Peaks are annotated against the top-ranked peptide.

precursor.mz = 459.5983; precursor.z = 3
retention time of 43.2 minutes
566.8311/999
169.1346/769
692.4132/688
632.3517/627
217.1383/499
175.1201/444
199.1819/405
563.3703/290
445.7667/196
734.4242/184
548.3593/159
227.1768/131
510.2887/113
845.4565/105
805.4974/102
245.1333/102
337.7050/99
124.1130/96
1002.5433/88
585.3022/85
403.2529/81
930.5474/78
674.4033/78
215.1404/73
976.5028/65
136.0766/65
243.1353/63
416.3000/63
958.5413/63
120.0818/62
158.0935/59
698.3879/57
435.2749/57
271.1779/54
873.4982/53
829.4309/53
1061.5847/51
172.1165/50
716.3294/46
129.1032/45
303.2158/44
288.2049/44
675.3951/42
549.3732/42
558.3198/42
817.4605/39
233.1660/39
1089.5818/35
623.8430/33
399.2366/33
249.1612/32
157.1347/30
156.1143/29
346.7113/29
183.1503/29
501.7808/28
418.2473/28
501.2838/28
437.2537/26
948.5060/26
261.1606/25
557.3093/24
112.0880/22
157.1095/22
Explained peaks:
112.0880 → R-17 immonium
120.0818 → F immonium
157.1095 → y1-18
158.0935 → y1-17
175.1201 → y1
215.1404 → internal IE-28
217.1383 → a2
233.1660 → internal LF-28
243.1353 → internal IE
245.1333 → b2
261.1606 → internal LF
271.1779 → y2-17
288.2049 → y2
399.2366 → internal IER
418.2473 → y3-17
435.2749 → y3
437.2537 → y7-17^2+
445.7667 → y7^2+
501.2838 → y8-18^2+
501.7808 → y8-17^2+
510.2887 → y8^2+
548.3593 → y4
558.3198 → y9-17^2+
566.8311 → y9^2+
623.8430 → y10-17^2+
632.3517 → y10^2+
734.4242 → y6
829.4309 → b7
873.4982 → y7-17
1002.5433 → y8-17
1061.5847 → a9
1089.5818 → b9
Potential peptides:
  IMIERGELFLR [0.99]
Theoretical neutral mass: 1375.7646 Da; Error: +6.1 ppm; Cleavages seen: 9 of 10; Protein match: Translation initiation factor eIF2B subunit alpha (EIF2B1, Q14232); Organism: Homo sapiens; Observed mass: 1375.773 Da; Residues the ladder does not order: G6-E7

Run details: Sample: Homo sapiens. Digestion: trypsin. Fragmentation was done with HCD.